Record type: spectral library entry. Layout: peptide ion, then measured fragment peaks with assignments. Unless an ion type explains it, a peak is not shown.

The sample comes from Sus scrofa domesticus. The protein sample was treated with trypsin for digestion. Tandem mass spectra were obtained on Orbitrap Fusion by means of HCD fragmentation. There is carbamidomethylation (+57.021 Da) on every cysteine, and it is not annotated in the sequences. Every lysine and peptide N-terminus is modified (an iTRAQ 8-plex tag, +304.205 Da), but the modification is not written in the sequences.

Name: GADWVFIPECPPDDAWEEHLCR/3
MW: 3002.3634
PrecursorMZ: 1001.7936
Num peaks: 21
110.071 17 immonium H
133.043 19 immonium C(cam)
159.091 19 immonium W
175.119 37 y1
227.103 35 int. PE
387.132 23 int. PEC
433.266 16 b2
548.293 73 b3
585.295 20 y4
714.322 30 y5
734.373 73 b4
762.832 44 y12^2+
833.442 100 b5
843.378 18 y6
952.516 15 a6
980.513 89 b6
1093.596 28 b7
1100.497 23 y8
1215.517 21 y9
1427.599 24 y11
1524.654 20 y12
Reliability: confident

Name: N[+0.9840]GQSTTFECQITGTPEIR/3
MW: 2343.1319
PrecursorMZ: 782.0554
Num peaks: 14
133.043 19 immonium C(cam)
175.119 59 y1
288.203 45 y2
420.234 56 b1
497.273 20 y4-NH3
514.298 50 y4
605.311 20 b3
672.370 55 y6
773.416 100 y7
775.384 19 b5-H2O
876.430 37 b6-H2O
886.496 45 y8
894.441 33 b6
1170.564 20 b8
Reliability: probable